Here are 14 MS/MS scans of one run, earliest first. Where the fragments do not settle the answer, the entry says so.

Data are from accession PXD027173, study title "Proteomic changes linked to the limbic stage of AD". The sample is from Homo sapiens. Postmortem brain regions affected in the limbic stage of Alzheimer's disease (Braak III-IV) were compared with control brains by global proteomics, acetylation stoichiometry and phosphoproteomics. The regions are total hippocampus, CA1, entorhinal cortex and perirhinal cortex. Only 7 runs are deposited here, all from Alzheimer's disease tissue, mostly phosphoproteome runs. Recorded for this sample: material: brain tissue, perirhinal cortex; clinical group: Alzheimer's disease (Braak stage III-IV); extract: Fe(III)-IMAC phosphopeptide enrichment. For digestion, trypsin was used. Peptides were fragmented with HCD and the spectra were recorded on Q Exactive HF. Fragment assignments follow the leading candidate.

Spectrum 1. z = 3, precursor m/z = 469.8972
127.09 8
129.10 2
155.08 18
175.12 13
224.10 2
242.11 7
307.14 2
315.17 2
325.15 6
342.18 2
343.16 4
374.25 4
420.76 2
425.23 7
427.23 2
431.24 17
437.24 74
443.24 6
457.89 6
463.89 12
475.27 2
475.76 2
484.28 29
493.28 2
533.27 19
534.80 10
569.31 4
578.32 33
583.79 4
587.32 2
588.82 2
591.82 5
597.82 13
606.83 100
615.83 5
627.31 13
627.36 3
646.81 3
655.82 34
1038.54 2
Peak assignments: 175.12: y1 +R, 374.25: y3 +AK, 533.27: y9^2, 583.79: y10^2 +T, 627.31: y11^2 +S, 655.82: y12^2 +G, 155.08: b2 +PG, 242.11: b3 +S, 343.16: b4 +T, 342.18: b7^2 +PSR, 627.36: y6-H3PO4, 484.28: y9-H3PO4^2, 534.80: y10-H3PO4^2, 578.32: y11-H3PO4^2, 606.83: y12-H3PO4^2, 646.81: y12-H2O^2, 224.10: b3-H2O, 325.15: b4-H2O, 127.09: a2, 315.17: a4, 437.24: precursor-H3PO4^3, 463.89: precursor-H2O^3
First choice: PGSTPSRPSS[Phospho]AKR
Conf.: low
Other candidates: PGSTPSRPS[Phospho]SAKR (low)
The fragments leave the site open.

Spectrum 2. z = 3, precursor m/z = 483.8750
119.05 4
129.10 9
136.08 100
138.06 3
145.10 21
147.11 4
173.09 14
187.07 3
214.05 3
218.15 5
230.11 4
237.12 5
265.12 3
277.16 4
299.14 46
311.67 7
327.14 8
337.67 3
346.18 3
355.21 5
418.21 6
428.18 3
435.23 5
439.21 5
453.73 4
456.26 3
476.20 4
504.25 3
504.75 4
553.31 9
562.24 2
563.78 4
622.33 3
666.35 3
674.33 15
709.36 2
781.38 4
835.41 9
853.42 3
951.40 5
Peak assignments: 147.11: y1 +K, 218.15: y2 +A, 355.21: y3 +H, 456.26: y4 +T, 553.31: y5 +P, 277.16: y5^2, 951.40: y9, 476.20: y9^2, 562.24: y11^2 +TA, 327.14: b2 +YY, 428.18: b3 +T, 129.10: y1-H2O, 622.33: y6-H3PO4, 311.67: y6-H3PO4^2, 709.36: y7-H3PO4, 853.42: y9-H3PO4, 299.14: a2, 145.10: TA-CO internal, 173.09: TA internal, 230.11: TAG internal, 237.12: YT-CO internal, 265.12: YT internal, 136.08: imm(Y)
First choice: YYTAGSSS[Phospho]PTHAK
Conf.: high
Other candidates: none found
Molecular formula: C60H89N16O24P

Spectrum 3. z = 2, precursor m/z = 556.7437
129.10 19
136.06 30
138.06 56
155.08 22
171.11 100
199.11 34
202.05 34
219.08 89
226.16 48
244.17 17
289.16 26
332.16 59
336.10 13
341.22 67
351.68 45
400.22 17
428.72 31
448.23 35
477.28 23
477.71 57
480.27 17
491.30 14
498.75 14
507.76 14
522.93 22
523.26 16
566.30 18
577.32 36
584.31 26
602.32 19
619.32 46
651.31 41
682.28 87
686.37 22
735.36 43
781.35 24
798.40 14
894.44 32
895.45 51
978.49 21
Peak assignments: 619.32: y5, 477.71: y8^2 +PGT[Phospho], 351.68: y6-H3PO4^2, 428.72: y8-H3PO4^2, 507.76: precursor-H3PO4^2
First choice: GTPGT[Phospho]PSYPR
Conf.: moderate
Other candidates: none found

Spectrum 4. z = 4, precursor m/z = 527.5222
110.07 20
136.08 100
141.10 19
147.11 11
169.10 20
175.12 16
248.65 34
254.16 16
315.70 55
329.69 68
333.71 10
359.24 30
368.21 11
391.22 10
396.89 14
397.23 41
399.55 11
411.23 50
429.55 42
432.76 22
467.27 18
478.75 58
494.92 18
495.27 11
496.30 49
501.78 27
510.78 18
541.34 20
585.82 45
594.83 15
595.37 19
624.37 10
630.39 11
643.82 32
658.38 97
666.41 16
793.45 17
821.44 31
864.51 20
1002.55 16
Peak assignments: 175.12: y1 +R, 359.24: y3 +AI, 496.30: y4 +H, 248.65: y4^2, 595.37: y5 +V, 666.41: y6 +A, 333.71: y6^2, 864.51: y8 +PT, 432.76: y8^2, 643.82: y12^2, 429.55: y12^3, 658.38: b6, 329.69: b6^2, 821.44: b7 +Y, 411.23: b7^2, 495.27: b9^2 +PA, 467.27: y9-H3PO4^2, 510.78: y10-H3PO4^2, 594.83: y12-H3PO4^2, 630.39: a6, 793.45: a7, 141.10: PA-CO internal, 169.10: PA internal, 254.16: RP internal, 110.07: imm(H), 136.08: imm(Y)
First choice: PIRPGHYPASS[Phospho]PTAVHAIR
Conf.: high
Other candidates: none found
Molecular formula: C91H144N29O27P

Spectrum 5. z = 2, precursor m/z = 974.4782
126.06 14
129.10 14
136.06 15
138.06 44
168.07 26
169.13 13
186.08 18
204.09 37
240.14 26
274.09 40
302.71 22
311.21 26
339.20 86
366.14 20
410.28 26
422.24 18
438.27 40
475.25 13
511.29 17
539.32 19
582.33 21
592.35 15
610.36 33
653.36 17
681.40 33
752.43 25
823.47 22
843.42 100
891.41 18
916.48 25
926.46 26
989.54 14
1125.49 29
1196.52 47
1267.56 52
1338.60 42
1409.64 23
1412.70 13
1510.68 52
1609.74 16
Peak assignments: 475.25: y5, 843.42: y9, 1125.49: y11 +TT[Phospho], 1196.52: y12 +A, 1267.56: y13 +A, 1338.60: y14 +A, 1409.64: y15 +A, 1510.68: y16 +T, 1609.74: y17 +V, 339.20: b4, 438.27: b5 +V, 539.32: b6 +T, 610.36: b7 +A, 681.40: b8 +A, 752.43: b9 +A, 823.47: b10 +A, 129.10: y1-H2O, 926.46: y10-H3PO4, 1412.70: y16-H3PO4, 592.35: b7-H2O, 169.13: a2, 311.21: a4, 410.28: a5, 240.14: PAA internal, 511.29: PAAVTA internal
First choice: VPAAVTAAAATT[Phospho]PAAEDAAAK
Conf.: high
Other candidates: none found
Molecular formula: C80H135N22O32P

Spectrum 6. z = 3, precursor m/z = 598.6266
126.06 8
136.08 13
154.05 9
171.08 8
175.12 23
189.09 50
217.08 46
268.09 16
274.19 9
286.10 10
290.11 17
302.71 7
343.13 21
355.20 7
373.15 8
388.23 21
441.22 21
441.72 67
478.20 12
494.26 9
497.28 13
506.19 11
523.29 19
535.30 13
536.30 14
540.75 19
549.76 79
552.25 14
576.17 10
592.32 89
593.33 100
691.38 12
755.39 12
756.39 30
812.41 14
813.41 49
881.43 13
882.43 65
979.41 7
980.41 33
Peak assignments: 175.12: y1 +R, 497.28: y5, 552.25: y11^2, 355.20: b4, 523.29: b6 +PA, 691.38: b8 +PA
First choice: PSGLPAPAPGPTSS[Phospho]PGPAR
Conf.: moderate
Other candidates: PSGLPAPAPGPTS[Phospho]SPGPAR (very low)
The fragments leave the site open.

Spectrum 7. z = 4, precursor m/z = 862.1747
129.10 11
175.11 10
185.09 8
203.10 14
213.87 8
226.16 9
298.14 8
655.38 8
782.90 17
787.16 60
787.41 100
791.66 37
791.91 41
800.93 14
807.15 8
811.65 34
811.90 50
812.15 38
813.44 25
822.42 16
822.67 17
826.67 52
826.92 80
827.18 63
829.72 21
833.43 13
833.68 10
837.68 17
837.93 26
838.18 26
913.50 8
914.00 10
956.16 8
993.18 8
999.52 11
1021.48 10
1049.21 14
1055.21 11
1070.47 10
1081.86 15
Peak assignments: 655.38: y7, 800.93: y16^2, 913.50: y18^2 +PK, 203.10: b2 +TT, 129.10: y1-H2O, 791.91: y16-H2O^2, 185.09: b2-H2O, 175.11: a2, 914.00: y18^2 M+1
First choice: TTPAEN[Deamidated]GVNHTTTLT[Phospho]PKPPSQALHSQPAPGSVK isolated at M+1
Conf.: very low
Other candidates: TTPAENGVN[Deamidated]HTTTLT[Phospho]PKPPSQALHSQPAPGSVK isolated at M+1 (very low)

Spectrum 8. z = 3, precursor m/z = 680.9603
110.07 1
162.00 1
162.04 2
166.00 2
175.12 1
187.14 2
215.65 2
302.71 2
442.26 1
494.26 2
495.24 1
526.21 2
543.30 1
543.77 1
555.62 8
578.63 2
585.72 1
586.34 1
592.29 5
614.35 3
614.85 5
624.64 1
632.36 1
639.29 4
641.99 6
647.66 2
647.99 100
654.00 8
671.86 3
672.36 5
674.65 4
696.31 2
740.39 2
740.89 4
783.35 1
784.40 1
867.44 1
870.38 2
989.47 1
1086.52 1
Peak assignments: 639.29: y6, 696.31: y7 +G, 783.35: y8 +S, 870.38: y9 +S, 187.14: a2, 110.07: imm(H)
First choice: TLSQSSESGT[Phospho]LSSGPPGHTM
Conf.: very low
Other candidates: TLSQSSES[Phospho]GTLSSGPPGHTM (very low); TLSQSS[Phospho]ESGTLSSGPPGHTM (very low); TLSQS[Phospho]SESGTLSSGPPGHTM (very low)
The fragments leave the site open.

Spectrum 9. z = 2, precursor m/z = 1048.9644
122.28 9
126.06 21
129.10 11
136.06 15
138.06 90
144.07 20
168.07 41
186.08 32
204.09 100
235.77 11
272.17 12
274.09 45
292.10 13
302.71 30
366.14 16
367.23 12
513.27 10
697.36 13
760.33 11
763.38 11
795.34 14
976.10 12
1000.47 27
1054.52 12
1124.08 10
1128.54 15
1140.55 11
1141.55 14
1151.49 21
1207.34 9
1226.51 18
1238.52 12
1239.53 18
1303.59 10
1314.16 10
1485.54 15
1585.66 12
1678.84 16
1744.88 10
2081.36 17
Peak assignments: 272.17: y2 +PR, 795.34: y7, 1151.49: y10 +PC[Carbamidomethyl]V, 1238.52: y11 +S, 513.27: b6, 760.33: b8 +SC[Carbamidomethyl], 697.36: y7-H3PO4, 1140.55: y11-H3PO4, 1141.55: y11-H3PO4 M+1
First choice: IGGVDASC[Carbamidomethyl]VSPC[Carbamidomethyl]VSPTAS[Phospho]PR
Conf.: low
Other candidates: IGGVDASC[Carbamidomethyl]VSPC[Carbamidomethyl]VS[Phospho]PTASPR (very low); IGGVDASC[Carbamidomethyl]VSPC[Carbamidomethyl]VSPT[Phospho]ASPR (very low)
The fragments leave the site open.

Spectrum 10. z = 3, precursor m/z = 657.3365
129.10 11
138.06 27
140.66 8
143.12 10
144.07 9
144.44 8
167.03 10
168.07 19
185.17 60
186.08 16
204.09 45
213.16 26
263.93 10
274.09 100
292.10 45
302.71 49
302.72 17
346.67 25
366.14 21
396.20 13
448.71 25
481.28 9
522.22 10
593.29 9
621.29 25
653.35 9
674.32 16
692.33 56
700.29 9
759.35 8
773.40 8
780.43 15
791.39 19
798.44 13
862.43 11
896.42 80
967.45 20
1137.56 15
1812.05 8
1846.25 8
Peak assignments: 700.29: y6, 896.42: y8 +PV, 448.71: y8^2, 967.45: y9 +A, 1137.56: y11 +AV, 213.16: b2 +LV, 798.44: y8-H3PO4, 185.17: a2, 522.22: PSSSY internal, 621.29: PSSSYV internal
First choice: LVPSSSYVAVAPVKSS[Phospho]PTT
Conf.: moderate
Other candidates: LVPSSSYVAVAPVKS[Phospho]SPTT (very low); LVPSSSYVAVAPVKSSPT[Phospho]T (very low); LVPSSSYVAVAPVKSSPTT[Phospho] (very low)
The fragments leave the site open.

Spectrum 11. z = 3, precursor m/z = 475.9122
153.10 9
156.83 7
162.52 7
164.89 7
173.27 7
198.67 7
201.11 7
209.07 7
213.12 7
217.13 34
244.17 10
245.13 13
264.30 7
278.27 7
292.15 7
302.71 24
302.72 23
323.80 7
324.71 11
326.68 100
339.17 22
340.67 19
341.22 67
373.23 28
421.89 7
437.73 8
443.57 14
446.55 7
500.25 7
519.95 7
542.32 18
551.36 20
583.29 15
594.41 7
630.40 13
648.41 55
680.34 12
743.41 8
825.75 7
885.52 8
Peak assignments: 244.17: y2 +PK, 341.22: y3 +P, 551.36: y5 +PL, 648.41: y6 +P, 324.71: y6^2, 373.23: y7^2 +P, 245.13: b2 +PF, 500.25: b5 +PTG, 885.52: y9-H3PO4, 542.32: y11-H3PO4^2, 583.29: b6-H3PO4, 680.34: b7-H3PO4, 217.13: a2
First choice: PFPTGT[Phospho]PPPLPPK
Conf.: high
Other candidates: none found
Molecular formula: C66H101N14O19P

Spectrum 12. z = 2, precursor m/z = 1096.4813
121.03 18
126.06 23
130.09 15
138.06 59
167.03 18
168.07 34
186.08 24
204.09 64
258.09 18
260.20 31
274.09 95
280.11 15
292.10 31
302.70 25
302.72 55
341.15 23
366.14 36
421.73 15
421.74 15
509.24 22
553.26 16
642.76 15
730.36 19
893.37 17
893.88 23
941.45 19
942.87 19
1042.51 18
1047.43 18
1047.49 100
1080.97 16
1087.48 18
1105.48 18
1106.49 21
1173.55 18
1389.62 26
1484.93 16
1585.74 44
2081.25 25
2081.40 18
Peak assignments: 553.26: y4, 941.45: y8, 1042.51: y9 +T, 1173.55: y10 +M, 1389.62: y12 +SE, 1585.74: y14 +PV, 341.15: b3 +PDQ, 130.09: y1-NH3, 509.24: b5-H3PO4, 1047.49: precursor-H3PO4^2, 1087.48: precursor-H2O^2
First choice: PDQVS[Phospho]PVSEMTSTSLYQDK
Conf.: high
Other candidates: none found
Molecular formula: C89H143N22O38PS

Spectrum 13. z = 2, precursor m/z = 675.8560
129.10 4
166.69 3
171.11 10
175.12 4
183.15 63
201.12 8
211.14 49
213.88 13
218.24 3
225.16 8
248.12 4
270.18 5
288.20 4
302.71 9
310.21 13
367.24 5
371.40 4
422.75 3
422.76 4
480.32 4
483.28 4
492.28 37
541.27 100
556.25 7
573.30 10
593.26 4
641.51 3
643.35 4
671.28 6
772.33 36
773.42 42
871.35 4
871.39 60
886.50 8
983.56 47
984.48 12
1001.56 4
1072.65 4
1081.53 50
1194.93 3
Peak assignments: 175.12: y1 +R, 288.20: y2 +L, 556.25: y4 +S[Phospho]T, 671.28: y5 +D, 772.33: y6 +T, 871.39: y7 +V, 984.48: y8 +I, 1081.53: y9 +P, 541.27: y9^2, 171.11: b2 +LG, 270.18: b3 +V, 367.24: b4 +P, 480.32: b5 +I, 573.30: y5-H3PO4, 773.42: y7-H3PO4, 886.50: y8-H3PO4, 983.56: y9-H3PO4, 492.28: y9-H3PO4^2, 183.15: PI-CO internal, 201.12: VT internal, 211.14: PI internal, 310.21: VPI internal
First choice: LGVPIVTDS[Phospho]TLR
Conf.: moderate
Other candidates: LGVPIVTDST[Phospho]LR (very low)
The fragments leave the site open.

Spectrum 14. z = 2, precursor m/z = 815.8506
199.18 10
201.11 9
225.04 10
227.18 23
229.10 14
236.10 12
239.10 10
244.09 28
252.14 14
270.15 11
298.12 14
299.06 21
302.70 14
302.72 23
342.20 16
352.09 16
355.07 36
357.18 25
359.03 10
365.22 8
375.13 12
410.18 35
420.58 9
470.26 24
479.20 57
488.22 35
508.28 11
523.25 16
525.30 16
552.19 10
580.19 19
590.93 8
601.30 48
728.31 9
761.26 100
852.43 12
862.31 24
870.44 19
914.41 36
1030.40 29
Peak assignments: 410.18: y3 +PMY, 761.26: y6 +PSS[Phospho], 862.31: y7 +T, 1030.40: y9 +PA, 227.18: b2 +IL, 342.20: b3 +D, 470.26: b4 +Q, 601.30: b5 +M, 870.44: b8 +PAT, 479.20: y4-H3PO4, 852.43: b8-H2O, 199.18: a2, 201.11: MP-CO internal, 229.10: MP internal, 244.09: DQ internal, 252.14: PAT-H2O internal, 270.15: PAT internal, 352.09: PSS[Phospho] internal, 357.18: LDQ internal, 375.13: DQM internal, 488.22: LDQM internal, 580.19: PSS[Phospho]PM internal
First choice: ILDQMPATPSS[Phospho]PMY
Conf.: high
Other candidates: none found
Molecular formula: C68H108N15O25PS2